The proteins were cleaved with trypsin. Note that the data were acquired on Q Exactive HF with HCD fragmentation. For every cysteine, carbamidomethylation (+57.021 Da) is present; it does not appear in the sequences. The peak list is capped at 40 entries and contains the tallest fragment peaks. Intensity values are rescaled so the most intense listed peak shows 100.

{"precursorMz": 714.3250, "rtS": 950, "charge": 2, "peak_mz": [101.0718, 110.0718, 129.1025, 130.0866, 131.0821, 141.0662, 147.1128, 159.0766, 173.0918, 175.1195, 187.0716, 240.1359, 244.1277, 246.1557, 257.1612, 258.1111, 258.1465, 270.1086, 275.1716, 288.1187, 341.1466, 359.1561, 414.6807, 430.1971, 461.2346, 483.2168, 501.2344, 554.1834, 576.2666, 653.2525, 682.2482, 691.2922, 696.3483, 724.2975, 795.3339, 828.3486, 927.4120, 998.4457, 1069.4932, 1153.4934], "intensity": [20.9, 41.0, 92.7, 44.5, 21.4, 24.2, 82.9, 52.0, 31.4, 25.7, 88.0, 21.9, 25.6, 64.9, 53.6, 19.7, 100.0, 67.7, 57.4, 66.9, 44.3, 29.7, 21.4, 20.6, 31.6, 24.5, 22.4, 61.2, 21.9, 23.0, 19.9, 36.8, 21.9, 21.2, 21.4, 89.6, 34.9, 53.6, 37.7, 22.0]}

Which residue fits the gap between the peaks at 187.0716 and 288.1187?
The two peaks differ by 101.0471; this matches threonine (T), residue mass 101.0477.

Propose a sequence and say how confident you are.
GETAAAVHDDADQK
How sure: confident, 99%

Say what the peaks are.
258.1465 (y2-NH3), 129.1025 (y1-H2O), 828.3486 (y7), 187.0716 (b2), 147.1128 (y1), 270.1086 (b3-H2O), 288.1187 (b3), 275.1716 (y2), 998.4457 (y9), 257.1612 (y2-H2O), 159.0766 (a2), 130.0866 (y1-NH3), 341.1466 (b4-H2O), 110.0718 (imm. H), 1069.4932 (y10), 691.2922 (y6), 927.4120 (y8), 461.2346 (y4), 173.0918 (int(TA)), 359.1561 (b4), 244.1277 (int(TAA)), 483.2168 (b6-H2O), 501.2344 (b6), 1153.4934 (b12), 576.2666 (y5), 414.6807 (y7++), 101.0718 (imm. Q), 430.1971 (b5)

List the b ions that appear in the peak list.
b2, b3, b4, b5, b6 and b12.

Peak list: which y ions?
y1, y2, y4, y5, y6, y7, y8, y9 and y10.

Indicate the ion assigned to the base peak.
m/z 258.1465, ion y2-NH3, the last 2 residues (QK), charge 1+ after loss of ammonia.